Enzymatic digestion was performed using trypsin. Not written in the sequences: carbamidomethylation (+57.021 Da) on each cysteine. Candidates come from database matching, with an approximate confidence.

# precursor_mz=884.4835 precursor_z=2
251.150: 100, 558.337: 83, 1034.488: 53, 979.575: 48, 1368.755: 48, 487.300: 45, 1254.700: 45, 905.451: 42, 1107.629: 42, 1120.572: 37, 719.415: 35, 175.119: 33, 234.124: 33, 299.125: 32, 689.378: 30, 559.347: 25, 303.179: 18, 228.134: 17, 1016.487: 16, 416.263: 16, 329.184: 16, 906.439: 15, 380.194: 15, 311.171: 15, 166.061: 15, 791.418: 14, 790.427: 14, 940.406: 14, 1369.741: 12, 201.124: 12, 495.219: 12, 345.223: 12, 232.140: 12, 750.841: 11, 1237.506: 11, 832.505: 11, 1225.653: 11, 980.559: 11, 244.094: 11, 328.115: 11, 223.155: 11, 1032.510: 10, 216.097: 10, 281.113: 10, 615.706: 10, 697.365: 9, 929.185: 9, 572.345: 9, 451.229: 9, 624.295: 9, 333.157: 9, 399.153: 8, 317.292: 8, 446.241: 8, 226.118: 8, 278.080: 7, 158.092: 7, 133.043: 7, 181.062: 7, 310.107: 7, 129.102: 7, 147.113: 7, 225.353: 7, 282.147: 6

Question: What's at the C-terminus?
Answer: R = arginine.

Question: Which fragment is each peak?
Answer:
175.119  y1 +R
345.223  y3 +GL
572.345  y5 +NL
719.415  y6 +F
832.505  y7 +L
979.575  y8 +F
1107.629  y9 +Q
1254.700  y10 +F
1368.755  y11 +N
228.134  b2 +IN
329.184  b3 +T
158.092  y1-NH3
311.171  b3-H2O
1032.510  b9-NH3
333.157  internal ANF

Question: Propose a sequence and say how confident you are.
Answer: INTANFQFLFNLGLR [99%]

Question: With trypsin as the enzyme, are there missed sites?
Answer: There are none.

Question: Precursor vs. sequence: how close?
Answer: Calculated m/z 884.4807 implies an error of +3.2 ppm.